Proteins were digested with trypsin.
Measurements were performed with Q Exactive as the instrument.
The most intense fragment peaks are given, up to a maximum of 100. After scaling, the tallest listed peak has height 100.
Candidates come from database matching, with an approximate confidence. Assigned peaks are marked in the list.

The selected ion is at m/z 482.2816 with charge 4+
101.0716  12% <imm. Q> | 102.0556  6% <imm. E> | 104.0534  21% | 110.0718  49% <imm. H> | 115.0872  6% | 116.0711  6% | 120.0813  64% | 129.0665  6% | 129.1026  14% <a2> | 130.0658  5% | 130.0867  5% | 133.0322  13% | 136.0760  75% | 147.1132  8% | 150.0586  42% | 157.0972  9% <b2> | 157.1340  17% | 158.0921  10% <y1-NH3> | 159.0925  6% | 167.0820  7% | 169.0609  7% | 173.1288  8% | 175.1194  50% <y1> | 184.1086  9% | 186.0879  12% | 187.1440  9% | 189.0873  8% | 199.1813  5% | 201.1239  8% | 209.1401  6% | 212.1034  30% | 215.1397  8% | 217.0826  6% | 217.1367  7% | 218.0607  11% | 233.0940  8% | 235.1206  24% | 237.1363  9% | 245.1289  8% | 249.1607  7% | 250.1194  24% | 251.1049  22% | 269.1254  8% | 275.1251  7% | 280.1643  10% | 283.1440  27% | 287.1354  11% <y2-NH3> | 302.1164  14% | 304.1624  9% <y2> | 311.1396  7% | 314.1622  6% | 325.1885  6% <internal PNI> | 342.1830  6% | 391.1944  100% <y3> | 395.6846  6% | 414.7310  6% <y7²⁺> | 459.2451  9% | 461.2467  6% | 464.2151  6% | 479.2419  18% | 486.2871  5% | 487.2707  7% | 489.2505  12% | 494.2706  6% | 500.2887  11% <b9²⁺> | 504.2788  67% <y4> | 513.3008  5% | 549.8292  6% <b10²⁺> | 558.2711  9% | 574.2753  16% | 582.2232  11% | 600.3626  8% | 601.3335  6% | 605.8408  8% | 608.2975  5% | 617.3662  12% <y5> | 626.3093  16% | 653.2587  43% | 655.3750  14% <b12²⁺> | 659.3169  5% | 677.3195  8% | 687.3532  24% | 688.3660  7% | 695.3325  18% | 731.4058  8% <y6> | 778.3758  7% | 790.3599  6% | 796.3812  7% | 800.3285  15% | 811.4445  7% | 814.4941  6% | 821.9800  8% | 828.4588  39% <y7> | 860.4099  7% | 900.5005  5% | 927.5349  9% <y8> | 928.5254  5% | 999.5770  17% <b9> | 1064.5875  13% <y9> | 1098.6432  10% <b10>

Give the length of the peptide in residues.
Residues: 17.

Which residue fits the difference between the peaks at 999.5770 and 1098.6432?
The step is 99.0662; valine (V) has residue mass 99.0684 and matches it.

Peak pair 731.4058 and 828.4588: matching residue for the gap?
Between the peaks lies a gap of 97.0530, matching proline (P), for which the residue mass is 97.0528.

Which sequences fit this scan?
  VGQTLLLHHVPNILSER: 99%

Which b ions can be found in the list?
b2, b9, b10 and b12.

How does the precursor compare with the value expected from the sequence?
The expected m/z is 482.2784, making the error +6.5 ppm.

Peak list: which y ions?
y1, y2, y3, y4, y5, y6, y7, y8 and y9.